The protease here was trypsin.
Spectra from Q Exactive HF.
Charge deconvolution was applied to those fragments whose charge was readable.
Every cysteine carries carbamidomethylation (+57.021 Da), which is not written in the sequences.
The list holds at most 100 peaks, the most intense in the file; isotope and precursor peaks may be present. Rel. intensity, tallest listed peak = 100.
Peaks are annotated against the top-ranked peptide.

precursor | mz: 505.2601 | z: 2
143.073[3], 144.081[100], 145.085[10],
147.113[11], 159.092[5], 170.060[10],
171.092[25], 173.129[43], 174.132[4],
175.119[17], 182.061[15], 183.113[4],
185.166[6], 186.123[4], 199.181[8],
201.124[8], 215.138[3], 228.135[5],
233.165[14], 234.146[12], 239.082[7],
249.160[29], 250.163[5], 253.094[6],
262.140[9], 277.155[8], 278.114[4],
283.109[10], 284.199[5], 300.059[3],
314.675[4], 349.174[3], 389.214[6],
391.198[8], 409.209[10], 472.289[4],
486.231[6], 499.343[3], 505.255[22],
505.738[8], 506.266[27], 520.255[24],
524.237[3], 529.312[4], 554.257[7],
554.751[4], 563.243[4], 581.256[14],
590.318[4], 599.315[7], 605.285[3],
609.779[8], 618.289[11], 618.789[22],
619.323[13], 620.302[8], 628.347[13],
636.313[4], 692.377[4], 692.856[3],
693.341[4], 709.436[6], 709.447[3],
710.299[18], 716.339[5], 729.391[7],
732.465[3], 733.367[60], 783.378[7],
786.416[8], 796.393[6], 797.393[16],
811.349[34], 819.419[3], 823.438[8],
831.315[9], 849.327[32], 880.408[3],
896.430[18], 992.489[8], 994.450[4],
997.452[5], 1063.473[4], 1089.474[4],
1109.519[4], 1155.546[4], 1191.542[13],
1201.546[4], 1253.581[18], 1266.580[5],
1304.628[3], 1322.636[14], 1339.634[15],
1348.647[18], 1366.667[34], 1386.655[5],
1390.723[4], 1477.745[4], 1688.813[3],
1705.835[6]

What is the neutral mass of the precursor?
Neutral mass: 1008.506 Da; formula: (m/z − 1.00728) × 2.

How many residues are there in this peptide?
8 residues long.

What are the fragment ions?
175.119 = y1 +R; 389.214 = y3 +VD; 520.255 = y4 +M; 619.323 = y5 +V; 733.367 = y6 +N; 896.430 = y7 +Y; 277.155 = b2 +LY; 391.198 = b3 +N; 716.339 = y6-NH3; 249.160 = a2; 250.163 = a2 iso1

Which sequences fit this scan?
LYNVMVDR, probability 0.99

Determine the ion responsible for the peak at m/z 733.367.
Assignment for m/z 733.367: y6, i.e. the last 6 residues (NVMVDR), charge 1+.

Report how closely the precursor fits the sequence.
Since the calculated m/z is 505.2604, the error works out to -0.6 ppm.

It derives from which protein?
TATA-binding protein interacting (TIP20) domain-containing protein (SMACR_07972, A0A8S8ZMD9), residues 677 to 684.

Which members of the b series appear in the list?
b2 and b3.